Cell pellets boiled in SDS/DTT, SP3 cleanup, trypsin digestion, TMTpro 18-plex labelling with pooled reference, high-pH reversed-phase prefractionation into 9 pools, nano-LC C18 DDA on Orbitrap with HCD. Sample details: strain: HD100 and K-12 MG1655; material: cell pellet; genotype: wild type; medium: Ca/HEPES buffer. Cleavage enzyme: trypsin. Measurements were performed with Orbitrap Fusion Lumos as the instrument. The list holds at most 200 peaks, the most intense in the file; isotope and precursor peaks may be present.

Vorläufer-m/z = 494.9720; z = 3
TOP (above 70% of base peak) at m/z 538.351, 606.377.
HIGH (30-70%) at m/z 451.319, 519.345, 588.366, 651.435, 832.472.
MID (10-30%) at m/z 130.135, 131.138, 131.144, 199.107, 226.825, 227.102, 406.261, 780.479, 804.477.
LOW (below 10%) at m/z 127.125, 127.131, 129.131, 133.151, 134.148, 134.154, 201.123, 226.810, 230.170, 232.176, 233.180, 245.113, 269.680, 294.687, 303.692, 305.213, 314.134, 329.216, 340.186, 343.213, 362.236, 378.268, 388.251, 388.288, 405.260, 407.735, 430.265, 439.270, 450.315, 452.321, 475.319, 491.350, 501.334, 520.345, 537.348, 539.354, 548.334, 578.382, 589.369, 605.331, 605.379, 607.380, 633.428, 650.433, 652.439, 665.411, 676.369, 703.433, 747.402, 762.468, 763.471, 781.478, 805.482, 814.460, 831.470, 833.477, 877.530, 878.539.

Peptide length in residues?
The peptide has 8 residues.

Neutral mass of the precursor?
Taking the proton mass 1.00728 off the m/z and then multiplying by 3 gives 1481.894 Da.

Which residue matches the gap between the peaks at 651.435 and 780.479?
The spacing of 129.044 matches glutamate (E), whose residue mass is 129.043.

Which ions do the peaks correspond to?
y1	451.319
y2	538.351
y2++	269.680
y3	651.435
y4	780.479
y5	877.530
y5++	439.270
b1	406.261
b2	519.345
b3	606.377
b4	703.433
b5	832.472
y3-H2O	633.428
y4-H2O	762.468
y5-H2O++	430.265
b2-H2O	501.334
b3-H2O	588.366
b5-H2O	814.460
a1	378.268
a2	491.350
a3	578.382
a5	804.477
internal-PE-CO	199.107
internal-LS	201.123
internal-PE	227.102
internal-SPE	314.134
internal-PEL	340.186
cleaved tag	305.213
reporter	127.125
reporter	127.131
reporter	129.131
reporter	130.135
reporter	131.138
reporter	131.144
reporter	133.151
reporter	134.148
reporter	134.154
y1 iso1	452.321
b2 iso1	520.345
y2 iso1	539.354
b3-H2O iso1	589.369
b3 iso1	607.380
y3 iso1	652.439
y4-H2O iso1	763.471
y4 iso1	781.478
a5 iso1	805.482
b5 iso1	833.477
y5 iso1	878.539

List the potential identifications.
(tmtpro)-TLSPELSK(tmtpro) (confidence 99%)

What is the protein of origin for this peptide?
PLD phosphodiesterase domain-containing protein (Bd3603, Q6MHE6), residues 658 to 665.

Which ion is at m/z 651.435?
The signal at m/z 651.435 corresponds to y3, namely the last 3 residues (LSK), charge 1+.